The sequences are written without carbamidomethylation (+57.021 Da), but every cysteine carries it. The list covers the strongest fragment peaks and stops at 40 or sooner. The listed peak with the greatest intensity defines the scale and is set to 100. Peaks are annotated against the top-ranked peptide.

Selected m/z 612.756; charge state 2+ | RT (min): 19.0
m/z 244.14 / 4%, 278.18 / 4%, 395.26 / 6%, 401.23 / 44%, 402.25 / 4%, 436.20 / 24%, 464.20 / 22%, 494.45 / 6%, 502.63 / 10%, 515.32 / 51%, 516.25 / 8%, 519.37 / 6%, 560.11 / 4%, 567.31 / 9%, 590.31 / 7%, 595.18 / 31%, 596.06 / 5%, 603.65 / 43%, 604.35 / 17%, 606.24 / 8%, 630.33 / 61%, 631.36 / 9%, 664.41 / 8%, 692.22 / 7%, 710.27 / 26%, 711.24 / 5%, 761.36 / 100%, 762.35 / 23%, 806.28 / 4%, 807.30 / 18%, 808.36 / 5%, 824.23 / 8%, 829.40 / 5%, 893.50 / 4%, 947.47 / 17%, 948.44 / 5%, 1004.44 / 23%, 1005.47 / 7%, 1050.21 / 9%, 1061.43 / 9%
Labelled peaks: 401.23 (y3 +PER), 515.32 (y4 +N), 630.33 (y5 +D), 761.36 (y6 +M), 947.47 (y7 +W), 1004.44 (y8 +G), 502.63 (y8 2+), 1061.43 (y9 +G), 278.18 (b3 +YGG), 464.20 (b4 +W), 595.18 (b5 +M), 710.27 (b6 +D), 824.23 (b7 +N), 692.22 (b6-H2O), 806.28 (b7-H2O), 807.30 (b7-NH3), 436.20 (a4), 567.31 (a5), 603.65 (precursor-H2O 2+), 402.25 (y3 iso1), 516.25 (y4 iso1), 596.06 (b5 iso1), 631.36 (y5 iso1), 711.24 (b6 iso1), 762.35 (y6 iso1), 808.36 (b7-NH3 iso1), 948.44 (y7 iso1), 1005.47 (y8 iso1)
Leading candidate: YGGWMDNPER
Probability: 0.99
PTMs: none | Molecular formula: C53H73N15O17S | Calculated monoisotopic mass: 1223.5030 Da | Explained intensity: 88% | Bond coverage: 7 of 9 | Measured neutral mass: 1223.497 Da | Order not shown by the fragments: P8-R10

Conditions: Organism of origin: Doryteuthis pealeii. Sample details: extract: SDS-PAGE in-gel tryptic digest. The sample was digested using trypsin. Data were collected with CID fragmentation on LTQ Orbitrap. Fragment m/z values are accurate only to about 0.5.